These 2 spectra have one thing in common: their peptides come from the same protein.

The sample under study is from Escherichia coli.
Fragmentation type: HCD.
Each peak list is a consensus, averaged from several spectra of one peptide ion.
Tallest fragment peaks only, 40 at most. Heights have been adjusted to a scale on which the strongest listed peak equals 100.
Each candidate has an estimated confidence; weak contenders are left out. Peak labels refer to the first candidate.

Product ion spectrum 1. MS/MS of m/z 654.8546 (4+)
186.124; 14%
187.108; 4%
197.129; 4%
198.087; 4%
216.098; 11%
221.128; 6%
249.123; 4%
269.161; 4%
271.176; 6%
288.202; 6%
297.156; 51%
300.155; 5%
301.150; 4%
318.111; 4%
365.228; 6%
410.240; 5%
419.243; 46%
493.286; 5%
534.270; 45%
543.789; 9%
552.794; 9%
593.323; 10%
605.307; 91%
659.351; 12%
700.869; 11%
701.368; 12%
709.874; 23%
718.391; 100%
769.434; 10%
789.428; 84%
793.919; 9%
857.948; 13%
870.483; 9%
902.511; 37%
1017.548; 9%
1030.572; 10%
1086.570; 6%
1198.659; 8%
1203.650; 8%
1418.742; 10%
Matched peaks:
288.202	y2
419.243	y3
534.270	y4
605.307	y5
718.391	y6
789.428	y7
902.511	y8
1030.572	y9
1198.659	y11
365.228	b3
493.286	b4
769.434	b6
870.483	b7
1017.548	b8
552.794	b9^2
1203.650	b10
659.351	b11^2
1418.742	b12
709.874	b12^2
793.919	b14^2
857.948	b15^2
271.176	y2-NH3
701.368	y6-NH3
1086.570	b9-H2O
543.789	b9-H2O^2
593.323	b10-H2O^2
700.869	b12-H2O^2
187.108	int. SV
198.087	int. NT-H2O
216.098	int. NT
221.128	int. TF-CO
249.123	int. TF
297.156	int. PAQ
300.155	int. LAD
301.150	int. SVN
318.111	int. ADM
410.240	int. PAQL
Assignment: KVHQYLTFSVNTPAQLALADMLR
Conf.: 99%
Could also be: n/a

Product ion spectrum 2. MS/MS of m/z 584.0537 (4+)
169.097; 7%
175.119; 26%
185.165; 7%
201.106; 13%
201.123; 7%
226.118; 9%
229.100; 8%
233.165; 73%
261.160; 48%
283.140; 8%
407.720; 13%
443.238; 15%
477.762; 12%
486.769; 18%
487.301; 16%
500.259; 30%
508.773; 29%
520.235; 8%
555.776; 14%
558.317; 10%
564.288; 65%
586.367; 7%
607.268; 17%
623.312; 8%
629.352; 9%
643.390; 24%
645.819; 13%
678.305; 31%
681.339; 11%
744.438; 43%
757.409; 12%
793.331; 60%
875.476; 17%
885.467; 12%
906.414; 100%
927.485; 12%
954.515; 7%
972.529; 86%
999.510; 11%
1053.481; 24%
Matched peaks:
175.119	y1
487.301	y4
586.367	y5
643.390	y6
744.438	y7
875.476	y8
972.529	y9
486.769	y9^2
558.317	b5
629.352	b6
757.409	b7
407.720	b8^2
885.467	b9
443.238	b9^2
999.510	b10
500.259	b10^2
564.288	b11^2
645.819	b12^2
681.339	b13^2
954.515	y9-H2O
477.762	y9-H2O^2
555.776	b11-NH3^2
169.097	int. AP
201.106	int. PM-CO
229.100	int. PM
Assignment: LAHHVAQGANQYAPMTGVQALR
Conf.: 99%
Could also be: n/a

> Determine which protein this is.
Methionine aminotransferase (ybdL, P77806).

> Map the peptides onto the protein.
LAHHVAQGANQYAPMTGVQALR (52-73), KVHQYLTFSVNTPAQLALADMLR (260-282).

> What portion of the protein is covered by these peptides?
Sequence coverage is 12% (45 of 386 residues).